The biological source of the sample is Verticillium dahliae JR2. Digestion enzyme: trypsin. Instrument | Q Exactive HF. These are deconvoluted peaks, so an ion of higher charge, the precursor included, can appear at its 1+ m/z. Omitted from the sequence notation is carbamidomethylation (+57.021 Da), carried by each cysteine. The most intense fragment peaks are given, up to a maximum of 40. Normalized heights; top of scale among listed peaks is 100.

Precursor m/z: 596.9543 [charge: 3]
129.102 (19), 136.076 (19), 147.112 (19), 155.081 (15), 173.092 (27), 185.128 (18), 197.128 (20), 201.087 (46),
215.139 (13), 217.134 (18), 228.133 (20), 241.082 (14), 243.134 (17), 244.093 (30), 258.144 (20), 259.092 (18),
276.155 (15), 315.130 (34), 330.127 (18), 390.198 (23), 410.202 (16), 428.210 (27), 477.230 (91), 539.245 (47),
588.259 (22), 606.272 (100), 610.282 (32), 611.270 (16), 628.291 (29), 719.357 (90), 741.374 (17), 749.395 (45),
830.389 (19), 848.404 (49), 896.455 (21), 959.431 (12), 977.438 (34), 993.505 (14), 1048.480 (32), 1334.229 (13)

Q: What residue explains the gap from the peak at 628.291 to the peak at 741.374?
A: Delta = 113.083; match: leucine or isoleucine (L/I) (residue mass 113.084).

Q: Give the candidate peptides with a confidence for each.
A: EALNEALAEELESNEK
Estimated confidence: very strong

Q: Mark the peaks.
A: 606.272 (y5), 477.230 (y4), 719.357 (y6), 848.404 (y7), 539.245 (b5-H2O), 201.087 (b2), 315.130 (internal NEA), 977.438 (y8), 610.282 (b6-H2O), 1048.480 (y9), 244.093 (internal NE), 628.291 (b6), 428.210 (b4), 173.092 (a2), 390.198 (y3), 588.259 (y5-H2O), 228.133 (internal LN), 258.144 (y2-H2O), 830.389 (y7-H2O), 129.102 (y1-H2O), 147.112 (y1), 330.127 (internal AEE), 185.128 (internal AL), 259.092 (internal EE), 243.134 (internal EL), 741.374 (b7), 611.270 (b6-NH3), 410.202 (b4-H2O), 276.155 (y2), 241.082 (internal EE-H2O), 215.139 (internal EL-CO), 959.431 (y8-H2O)